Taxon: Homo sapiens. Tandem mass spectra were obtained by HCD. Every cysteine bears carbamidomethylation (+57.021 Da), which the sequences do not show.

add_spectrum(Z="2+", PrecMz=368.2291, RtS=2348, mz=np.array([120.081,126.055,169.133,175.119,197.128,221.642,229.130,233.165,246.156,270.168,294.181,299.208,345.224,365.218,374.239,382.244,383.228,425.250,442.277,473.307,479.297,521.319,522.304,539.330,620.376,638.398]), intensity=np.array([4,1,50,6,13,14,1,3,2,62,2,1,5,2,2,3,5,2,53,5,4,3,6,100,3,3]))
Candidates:
#1 PVPPVAR, 99%
Monoisotopic mass: 734.4439 Da
Bonds covered: 6 of 6
Peaks accounted for:
539.33,y5
270.17,y5(2+)
442.28,y4
169.13,a2
221.64,y4(2+)
197.13,b2
175.12,y1
522.30,y5-NH3
345.22,y3
638.40,y6
425.25,y4-NH3
294.18,b3
246.16,y2
365.22,int PPVA
229.13,y2-NH3